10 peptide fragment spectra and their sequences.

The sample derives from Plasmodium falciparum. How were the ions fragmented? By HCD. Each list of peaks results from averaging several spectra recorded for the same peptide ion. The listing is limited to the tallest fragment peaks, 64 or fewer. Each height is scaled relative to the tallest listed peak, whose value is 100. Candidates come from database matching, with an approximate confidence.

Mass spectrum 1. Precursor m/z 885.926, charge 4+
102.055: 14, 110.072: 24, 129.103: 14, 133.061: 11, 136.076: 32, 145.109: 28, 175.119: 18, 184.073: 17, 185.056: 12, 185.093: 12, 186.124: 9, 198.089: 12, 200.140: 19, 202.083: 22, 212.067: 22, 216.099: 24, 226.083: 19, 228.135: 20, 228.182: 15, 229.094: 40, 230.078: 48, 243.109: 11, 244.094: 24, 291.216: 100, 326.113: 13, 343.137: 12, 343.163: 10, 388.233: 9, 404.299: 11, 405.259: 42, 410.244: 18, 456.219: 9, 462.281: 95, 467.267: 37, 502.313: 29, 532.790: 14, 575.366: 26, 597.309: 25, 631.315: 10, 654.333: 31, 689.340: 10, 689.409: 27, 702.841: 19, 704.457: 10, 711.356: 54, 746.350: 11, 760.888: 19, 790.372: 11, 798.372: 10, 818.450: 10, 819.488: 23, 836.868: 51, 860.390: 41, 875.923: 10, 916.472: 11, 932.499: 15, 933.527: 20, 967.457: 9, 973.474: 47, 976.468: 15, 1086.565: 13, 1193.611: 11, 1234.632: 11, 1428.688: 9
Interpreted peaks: {"291.216": "y1+ +K[iTRAQ4plex]", "405.259": "y2+ +N", "462.281": "y3+ +G", "575.366": "y4+ +I", "689.409": "y5+ +N", "818.450": "y6+ +E", "932.499": "y7+ +N", "704.457": "b4+", "819.488": "b5+ +D", "410.244": "b5++", "933.527": "b6+ +N", "467.267": "b6++", "532.790": "b7++ +M", "1193.611": "b8+ +E", "597.309": "b8++", "654.333": "b9++ +N", "711.356": "b10++ +N", "760.888": "b11++ +V", "388.233": "y2-NH3+", "702.841": "b10-NH3++", "184.073": "int. SN-H2O", "198.089": "int. NT-H2O", "200.140": "int. NL-CO", "202.083": "int. SN", "216.099": "int. NT", "226.083": "int. EN-H2O", "228.135": "int. NL", "229.094": "int. NN", "230.078": "int. DN", "244.094": "int. EN", "102.055": "immonium E", "145.109": "tag ion"}
Rank 1: [iTRAQ4plex]-K[iTRAQ4plex]STVDNMENNVNDSNLNESNTNENIGNK[iTRAQ4plex] (0.99)
PTMs: an iTRAQ 4-plex tag on the N-terminus, an iTRAQ 4-plex tag on K1 and an iTRAQ 4-plex tag on K28
Order not shown by the fragments: K1-V4, N12-T21

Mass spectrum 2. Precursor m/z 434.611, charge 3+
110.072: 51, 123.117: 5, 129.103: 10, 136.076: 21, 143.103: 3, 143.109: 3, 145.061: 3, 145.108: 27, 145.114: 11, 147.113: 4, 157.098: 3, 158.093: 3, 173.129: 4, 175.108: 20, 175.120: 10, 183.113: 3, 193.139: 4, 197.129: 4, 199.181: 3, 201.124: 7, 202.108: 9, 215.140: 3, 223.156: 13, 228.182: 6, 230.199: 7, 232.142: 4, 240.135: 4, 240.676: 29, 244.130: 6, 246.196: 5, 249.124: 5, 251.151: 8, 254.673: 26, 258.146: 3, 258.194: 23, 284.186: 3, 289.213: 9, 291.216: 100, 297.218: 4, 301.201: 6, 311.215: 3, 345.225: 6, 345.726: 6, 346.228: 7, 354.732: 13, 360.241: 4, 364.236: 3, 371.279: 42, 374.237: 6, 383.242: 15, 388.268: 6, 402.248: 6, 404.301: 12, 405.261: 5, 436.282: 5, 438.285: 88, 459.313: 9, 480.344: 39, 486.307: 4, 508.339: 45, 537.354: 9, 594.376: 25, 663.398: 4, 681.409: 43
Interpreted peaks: {"291.216": "y1+ +K[iTRAQ4plex]", "438.285": "y2+ +F", "537.354": "y3+ +V", "594.376": "y4+ +G", "681.409": "y5+ +S", "258.194": "b1+ +[iTRAQ4plex]-I", "371.279": "b2+ +L", "508.339": "b3+ +H", "254.673": "b3++", "311.215": "b4++ +I", "354.732": "b5++ +S", "383.242": "b6++ +G", "663.398": "y5-H2O+", "345.726": "b5-H2O++", "374.237": "b6-H2O++", "230.199": "a1+", "480.344": "a3+", "129.103": "int. GV-CO", "145.061": "int. SG", "157.098": "int. GV", "173.129": "int. IS-CO", "183.113": "int. IS-H2O", "201.124": "int. IS", "223.156": "int. LH-CO", "240.135": "int. ISG-H2O", "244.130": "int. SGV", "251.151": "int. LH", "258.146": "int. ISG", "364.236": "int. LHI", "110.072": "immonium H", "145.108": "tag ion"}
Rank 1: [iTRAQ4plex]-ILHISGVFK[iTRAQ4plex] (0.99)
PTMs: an iTRAQ 4-plex tag on the N-terminus and an iTRAQ 4-plex tag on K9
Order not shown by the fragments: none

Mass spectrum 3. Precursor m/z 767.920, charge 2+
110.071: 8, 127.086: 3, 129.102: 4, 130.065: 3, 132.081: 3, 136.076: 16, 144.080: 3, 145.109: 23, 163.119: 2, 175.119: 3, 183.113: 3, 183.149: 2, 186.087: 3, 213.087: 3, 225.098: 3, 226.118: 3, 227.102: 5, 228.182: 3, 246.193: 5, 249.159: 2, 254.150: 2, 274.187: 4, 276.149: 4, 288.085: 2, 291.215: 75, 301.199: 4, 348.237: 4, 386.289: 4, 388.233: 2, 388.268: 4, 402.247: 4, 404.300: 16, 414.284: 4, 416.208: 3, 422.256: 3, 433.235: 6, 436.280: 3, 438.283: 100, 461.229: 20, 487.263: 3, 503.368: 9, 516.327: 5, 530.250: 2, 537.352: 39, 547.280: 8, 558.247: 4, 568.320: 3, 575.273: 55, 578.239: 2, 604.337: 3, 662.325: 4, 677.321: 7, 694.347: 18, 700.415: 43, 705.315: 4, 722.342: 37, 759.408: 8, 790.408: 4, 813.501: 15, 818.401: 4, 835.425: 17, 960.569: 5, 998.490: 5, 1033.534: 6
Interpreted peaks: {"291.215": "y1+ +K[iTRAQ4plex]", "438.283": "y2+ +F", "537.352": "y3+ +V", "700.415": "y4+ +Y", "813.501": "y5+ +I", "960.569": "y6+ +F", "276.149": "b1+ +[iTRAQ4plex]-M", "461.229": "b3+ +AN", "575.273": "b4+ +N", "722.342": "b5+ +F", "835.425": "b6+ +I", "998.490": "b7+ +Y", "274.187": "y1-NH3+", "558.247": "b4-NH3+", "705.315": "b5-NH3+", "818.401": "b6-NH3+", "433.235": "a3+", "547.280": "a4+", "694.347": "a5+", "759.408": "p-NH3++", "186.087": "int. AN", "136.076": "immonium Y", "145.109": "tag ion"}
Rank 1: [iTRAQ4plex]-MANNFIYVFK[iTRAQ4plex] (0.99)
PTMs: an iTRAQ 4-plex tag on the N-terminus and an iTRAQ 4-plex tag on K10
Order not shown by the fragments: A2-N3

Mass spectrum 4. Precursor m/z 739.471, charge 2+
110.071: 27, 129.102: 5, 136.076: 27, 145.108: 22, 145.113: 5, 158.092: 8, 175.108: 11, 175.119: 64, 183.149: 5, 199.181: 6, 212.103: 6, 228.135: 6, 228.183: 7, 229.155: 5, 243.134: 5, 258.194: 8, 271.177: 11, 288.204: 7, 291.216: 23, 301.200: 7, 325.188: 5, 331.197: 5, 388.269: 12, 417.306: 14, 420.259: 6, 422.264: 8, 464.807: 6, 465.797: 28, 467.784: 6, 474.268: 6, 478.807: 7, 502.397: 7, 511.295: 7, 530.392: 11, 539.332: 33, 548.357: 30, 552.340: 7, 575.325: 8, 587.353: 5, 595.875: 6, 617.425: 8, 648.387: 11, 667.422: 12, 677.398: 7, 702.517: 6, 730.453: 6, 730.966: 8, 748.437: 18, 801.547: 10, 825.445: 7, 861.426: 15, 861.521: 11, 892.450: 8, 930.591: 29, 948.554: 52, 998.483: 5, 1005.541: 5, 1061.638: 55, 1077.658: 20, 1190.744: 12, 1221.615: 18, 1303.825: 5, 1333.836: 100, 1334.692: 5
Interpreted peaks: {"175.119": "y1+ +R", "288.204": "y2+ +L", "548.357": "y4+ +FI", "677.398": "y5+ +E", "748.437": "y6+ +A", "861.521": "y7+ +L", "948.554": "y8+ +S", "1061.638": "y9+ +I", "417.306": "b1+ +[iTRAQ4plex]-K[iTRAQ4plex]", "530.392": "b2+ +I", "617.425": "b3+ +S", "801.547": "b5+ +LA", "930.591": "b6+ +E", "465.797": "b6++", "1077.658": "b7+ +F", "539.332": "b7++", "1190.744": "b8+ +I", "595.875": "b8++", "1303.825": "b9+ +L", "158.092": "y1-NH3+", "271.177": "y2-NH3+", "422.264": "y7-H2O++", "502.397": "a2+", "730.966": "p-NH3++", "145.108": "tag ion"}
Rank 1: [iTRAQ4plex]-K[iTRAQ4plex]ISLAEFILR (0.99)
PTMs: an iTRAQ 4-plex tag on the N-terminus and an iTRAQ 4-plex tag on K1
Order not shown by the fragments: none

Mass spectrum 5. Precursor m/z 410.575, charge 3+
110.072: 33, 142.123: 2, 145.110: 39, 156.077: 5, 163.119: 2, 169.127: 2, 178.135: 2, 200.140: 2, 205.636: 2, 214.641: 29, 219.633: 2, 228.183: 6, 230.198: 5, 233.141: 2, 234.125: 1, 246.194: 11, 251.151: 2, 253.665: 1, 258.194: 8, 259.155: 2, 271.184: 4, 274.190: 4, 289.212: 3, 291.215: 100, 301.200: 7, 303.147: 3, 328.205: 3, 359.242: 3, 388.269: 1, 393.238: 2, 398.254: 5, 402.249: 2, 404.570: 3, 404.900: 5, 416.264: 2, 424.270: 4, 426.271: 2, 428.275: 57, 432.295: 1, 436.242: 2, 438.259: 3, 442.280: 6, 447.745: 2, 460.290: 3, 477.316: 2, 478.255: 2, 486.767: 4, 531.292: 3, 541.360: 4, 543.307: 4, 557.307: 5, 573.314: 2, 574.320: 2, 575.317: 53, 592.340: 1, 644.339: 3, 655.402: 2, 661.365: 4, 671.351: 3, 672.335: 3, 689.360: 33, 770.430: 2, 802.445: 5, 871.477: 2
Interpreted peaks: {"291.215": "y1+ +K[iTRAQ4plex]", "428.275": "y2+ +H", "214.641": "y2++", "541.360": "y3+ +L", "271.184": "y3++", "655.402": "y4+ +N", "328.205": "y4++", "770.430": "y5+ +D", "871.477": "y6+ +T", "436.242": "y6++", "486.767": "y7++ +T", "258.194": "b1+ +[iTRAQ4plex]-I", "359.242": "b2+ +T", "460.290": "b3+ +T", "575.317": "b4+ +D", "689.360": "b5+ +N", "802.445": "b6+ +L", "274.190": "y1-NH3+", "478.255": "y7-NH3++", "442.280": "b3-H2O+", "557.307": "b4-H2O+", "671.351": "b5-H2O+", "672.335": "b5-NH3+", "230.198": "a1+", "432.295": "a3+", "661.365": "a5+", "404.570": "p-H2O+++", "404.900": "p-NH3+++", "251.151": "int. LH", "110.072": "immonium H", "145.110": "tag ion"}
Rank 1: [iTRAQ4plex]-ITTDNLHK[iTRAQ4plex] (0.99)
PTMs: an iTRAQ 4-plex tag on the N-terminus and an iTRAQ 4-plex tag on K8
Order not shown by the fragments: none

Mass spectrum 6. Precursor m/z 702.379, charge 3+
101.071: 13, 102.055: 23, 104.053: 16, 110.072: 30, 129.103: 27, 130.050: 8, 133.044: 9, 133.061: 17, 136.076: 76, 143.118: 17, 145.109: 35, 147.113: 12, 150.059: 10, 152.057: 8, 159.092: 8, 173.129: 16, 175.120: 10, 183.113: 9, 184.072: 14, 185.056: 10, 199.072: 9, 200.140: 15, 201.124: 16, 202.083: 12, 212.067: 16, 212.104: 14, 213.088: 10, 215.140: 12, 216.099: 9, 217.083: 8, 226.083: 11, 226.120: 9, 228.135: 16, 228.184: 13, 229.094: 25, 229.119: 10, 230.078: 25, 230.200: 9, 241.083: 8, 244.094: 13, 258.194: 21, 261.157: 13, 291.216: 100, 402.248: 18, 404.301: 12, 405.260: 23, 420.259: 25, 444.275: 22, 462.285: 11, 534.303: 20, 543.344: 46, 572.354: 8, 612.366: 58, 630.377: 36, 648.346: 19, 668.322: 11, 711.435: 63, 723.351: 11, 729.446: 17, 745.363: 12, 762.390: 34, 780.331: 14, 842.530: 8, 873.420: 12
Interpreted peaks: {"291.216": "y1+ +K[iTRAQ4plex]", "420.259": "y2+ +E", "534.303": "y3+ +N", "648.346": "y4+ +N", "762.390": "y5+ +N", "258.194": "b1+ +[iTRAQ4plex]-L", "444.275": "b2+ +W", "543.344": "b3+ +V", "630.377": "b4+ +S", "729.446": "b5+ +V", "842.530": "b6+ +I", "402.248": "y2-H2O+", "745.363": "y5-NH3+", "873.420": "y6-NH3+", "612.366": "b4-H2O+", "711.435": "b5-H2O+", "230.200": "a1+", "215.140": "int. IT", "216.099": "int. TN", "226.083": "int. NE-H2O", "229.094": "int. NN", "244.094": "int. NE", "101.071": "immonium Q", "102.055": "immonium E", "159.092": "immonium W", "145.109": "tag ion"}
Rank 1: [iTRAQ4plex]-LWVSVITNGTQNNNEK[iTRAQ4plex] (0.99)
PTMs: an iTRAQ 4-plex tag on the N-terminus and an iTRAQ 4-plex tag on K16
Order not shown by the fragments: T7-Q11

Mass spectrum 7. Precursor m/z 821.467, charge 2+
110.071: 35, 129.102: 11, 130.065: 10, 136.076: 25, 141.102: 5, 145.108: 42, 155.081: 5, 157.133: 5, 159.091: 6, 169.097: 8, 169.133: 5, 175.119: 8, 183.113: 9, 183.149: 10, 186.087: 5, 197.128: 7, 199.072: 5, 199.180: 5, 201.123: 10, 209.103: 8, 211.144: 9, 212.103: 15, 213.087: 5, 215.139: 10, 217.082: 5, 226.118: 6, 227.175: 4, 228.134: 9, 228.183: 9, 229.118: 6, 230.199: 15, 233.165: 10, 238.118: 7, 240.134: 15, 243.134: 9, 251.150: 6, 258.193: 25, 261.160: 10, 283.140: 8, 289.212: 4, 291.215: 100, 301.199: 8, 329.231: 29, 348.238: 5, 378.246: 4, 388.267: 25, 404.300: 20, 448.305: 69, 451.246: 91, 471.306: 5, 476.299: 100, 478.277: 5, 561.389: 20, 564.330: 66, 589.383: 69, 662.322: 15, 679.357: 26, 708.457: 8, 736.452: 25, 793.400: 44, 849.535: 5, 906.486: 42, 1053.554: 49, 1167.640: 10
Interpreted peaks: {"291.215": "y1+ +K[iTRAQ4plex]", "451.246": "y2+ +C[Carbamidomethyl]", "564.330": "y3+ +I", "679.357": "y4+ +D", "793.400": "y5+ +N", "906.486": "y6+ +L", "1053.554": "y7+ +F", "258.193": "b1+ +[iTRAQ4plex]-L", "329.231": "b2+ +A", "476.299": "b3+ +F", "589.383": "b4+ +L", "736.452": "b5+ +F", "849.535": "b6+ +L", "230.199": "a1+", "448.305": "a3+", "561.389": "a4+", "708.457": "a5+", "201.123": "int. DI-CO", "228.134": "int. LN", "229.118": "int. DI", "233.165": "int. FL-CO", "261.160": "int. FL", "145.108": "tag ion"}
Rank 1: [iTRAQ4plex]-LAFLFLNDIC[Carbamidomethyl]K[iTRAQ4plex] (0.99)
PTMs: an iTRAQ 4-plex tag on the N-terminus, carbamidomethylation on C10 and an iTRAQ 4-plex tag on K11
Order not shown by the fragments: none

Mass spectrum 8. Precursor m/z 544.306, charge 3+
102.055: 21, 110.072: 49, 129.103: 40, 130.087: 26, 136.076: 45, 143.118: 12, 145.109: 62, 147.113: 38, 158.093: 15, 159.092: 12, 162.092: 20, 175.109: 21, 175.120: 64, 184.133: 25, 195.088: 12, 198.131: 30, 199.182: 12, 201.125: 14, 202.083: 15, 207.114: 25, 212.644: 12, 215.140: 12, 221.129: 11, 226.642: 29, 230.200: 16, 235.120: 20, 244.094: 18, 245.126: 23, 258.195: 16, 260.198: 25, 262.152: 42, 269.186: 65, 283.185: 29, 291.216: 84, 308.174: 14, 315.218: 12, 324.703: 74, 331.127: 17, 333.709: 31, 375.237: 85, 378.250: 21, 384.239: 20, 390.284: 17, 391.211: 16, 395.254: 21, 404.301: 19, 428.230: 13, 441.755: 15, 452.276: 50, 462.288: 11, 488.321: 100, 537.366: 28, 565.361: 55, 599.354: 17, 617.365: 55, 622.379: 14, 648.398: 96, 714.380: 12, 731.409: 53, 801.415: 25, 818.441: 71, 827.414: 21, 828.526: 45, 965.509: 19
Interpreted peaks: {"175.120": "y1+ +R", "262.152": "y2+ +S", "375.237": "y3+ +I", "488.321": "y4+ +L", "617.365": "y5+ +E", "731.409": "y6+ +N", "818.441": "y7+ +S", "965.509": "y8+ +F", "258.195": "b1+ +[iTRAQ4plex]-L", "395.254": "b2+ +H", "198.131": "b2++", "452.276": "b3+ +G", "226.642": "b3++", "565.361": "b4+ +L", "283.185": "b4++", "333.709": "b5++ +T", "158.093": "y1-NH3+", "245.126": "y2-NH3+", "599.354": "y5-H2O+", "714.380": "y6-NH3+", "801.415": "y7-NH3+", "648.398": "b5-H2O+", "324.703": "b5-H2O++", "441.755": "b7-H2O++", "230.200": "a1+", "537.366": "a4+", "195.088": "int. HG", "201.125": "int. IS", "202.083": "int. SN", "215.140": "int. LT", "244.094": "int. NE", "308.174": "int. HGL", "331.127": "int. SNE", "102.055": "immonium E", "110.072": "immonium H", "145.109": "tag ion"}
Rank 1: [iTRAQ4plex]-LHGLTFSNELISR (0.99)
PTMs: an iTRAQ 4-plex tag on the N-terminus
Order not shown by the fragments: none

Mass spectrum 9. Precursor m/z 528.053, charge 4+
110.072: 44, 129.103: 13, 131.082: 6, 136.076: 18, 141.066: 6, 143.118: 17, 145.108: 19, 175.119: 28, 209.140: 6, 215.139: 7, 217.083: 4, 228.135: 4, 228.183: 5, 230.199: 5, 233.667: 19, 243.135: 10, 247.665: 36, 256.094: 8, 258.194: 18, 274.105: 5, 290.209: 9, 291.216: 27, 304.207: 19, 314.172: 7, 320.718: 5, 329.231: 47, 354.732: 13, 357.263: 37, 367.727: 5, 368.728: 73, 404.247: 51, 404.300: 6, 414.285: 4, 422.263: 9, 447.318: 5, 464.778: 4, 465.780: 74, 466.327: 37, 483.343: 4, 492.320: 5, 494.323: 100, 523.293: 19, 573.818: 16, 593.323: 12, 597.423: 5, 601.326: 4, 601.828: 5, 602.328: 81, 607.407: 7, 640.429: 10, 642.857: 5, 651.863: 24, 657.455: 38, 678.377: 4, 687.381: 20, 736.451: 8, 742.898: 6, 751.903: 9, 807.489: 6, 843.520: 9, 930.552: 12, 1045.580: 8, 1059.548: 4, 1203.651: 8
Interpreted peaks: {"175.119": "y1+ +R", "447.318": "y2+ +K[iTRAQ4plex]", "657.455": "y4+ +PL", "329.231": "y4++", "843.520": "y6+ +GE", "422.263": "y6++", "930.552": "y7+ +S", "465.780": "y7++", "1045.580": "y8+ +D", "523.293": "y8++", "573.818": "y9++ +T", "1203.651": "y10+ +G", "602.328": "y10++", "651.863": "y11++ +V", "687.381": "y12++ +A", "751.903": "y13++ +E", "258.194": "b1+ +[iTRAQ4plex]-L", "357.263": "b2+ +V", "494.323": "b3+ +H", "247.665": "b3++", "607.407": "b4+ +I", "304.207": "b4++", "736.451": "b5+ +E", "368.728": "b5++", "807.489": "b6+ +A", "404.247": "b6++", "640.429": "y4-NH3+", "320.718": "y4-NH3++", "593.323": "y10-H2O++", "642.857": "y11-H2O++", "678.377": "y12-H2O++", "742.898": "y13-H2O++", "230.199": "a1+", "466.327": "a3+", "215.139": "int. IE-CO", "217.083": "int. TD", "228.135": "int. AVG", "243.135": "int. IE", "256.094": "int. GTD-H2O", "274.105": "int. GTD", "314.172": "int. IEA", "483.343": "int. PLK[iTRAQ4plex]", "110.072": "immonium H", "145.108": "tag ion"}
Rank 1: [iTRAQ4plex]-LVHIEAVGTDSGEPLK[iTRAQ4plex]R (0.99)
PTMs: an iTRAQ 4-plex tag on the N-terminus and an iTRAQ 4-plex tag on K16
Order not shown by the fragments: G12-E13, P14-L15

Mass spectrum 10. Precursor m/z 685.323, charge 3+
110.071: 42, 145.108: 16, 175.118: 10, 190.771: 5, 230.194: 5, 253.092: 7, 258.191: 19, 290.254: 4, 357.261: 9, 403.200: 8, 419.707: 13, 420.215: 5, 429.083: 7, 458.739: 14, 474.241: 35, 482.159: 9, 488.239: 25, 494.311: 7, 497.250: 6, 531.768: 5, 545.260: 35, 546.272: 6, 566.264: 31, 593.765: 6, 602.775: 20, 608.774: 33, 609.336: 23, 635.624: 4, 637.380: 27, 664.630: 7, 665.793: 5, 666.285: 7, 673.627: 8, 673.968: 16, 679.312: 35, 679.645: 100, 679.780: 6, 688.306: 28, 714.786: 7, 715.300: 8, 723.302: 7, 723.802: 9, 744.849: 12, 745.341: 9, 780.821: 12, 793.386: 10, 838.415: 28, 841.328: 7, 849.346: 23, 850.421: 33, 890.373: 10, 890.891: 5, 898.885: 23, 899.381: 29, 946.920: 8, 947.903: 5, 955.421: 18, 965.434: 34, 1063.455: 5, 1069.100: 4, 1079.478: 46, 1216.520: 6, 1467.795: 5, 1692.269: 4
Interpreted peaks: {"175.118": "y1+ +R", "403.200": "y3+ +NN", "566.264": "y4+ +Y", "793.386": "y6+ +NI", "850.421": "y7+ +G", "965.434": "y8+ +D", "1079.478": "y9+ +N", "1216.520": "y10+ +H", "608.774": "y10++", "666.285": "y11++ +D", "723.302": "y12++ +N", "780.821": "y13++ +D", "849.346": "y14++ +H", "898.885": "y15++ +V", "258.191": "b1+ +[iTRAQ4plex]-I", "357.261": "b2+ +V", "494.311": "b3+ +H", "609.336": "b4+ +D", "838.415": "b6+ +ND", "419.707": "b6++", "488.239": "b7++ +H", "545.260": "b8++ +N", "602.775": "b9++ +D", "688.306": "b11++ +GN", "744.849": "b12++ +I", "714.786": "y12-NH3++", "890.373": "y15-NH3++", "593.765": "b9-H2O++", "679.780": "b11-NH3++", "230.194": "a1+", "679.312": "p-H2O+++", "679.645": "p-NH3+++", "253.092": "int. HD", "482.159": "int. HDND", "110.071": "immonium H", "145.108": "tag ion", "420.215": "b6++ isotope", "715.300": "y12-NH3++ isotope", "723.802": "y12++ isotope", "745.341": "b12++ isotope", "899.381": "y15++ isotope"}
Rank 1: [iTRAQ4plex]-IVHDNDHNDGNIYNNR (0.99)
PTMs: an iTRAQ 4-plex tag on the N-terminus
Order not shown by the fragments: none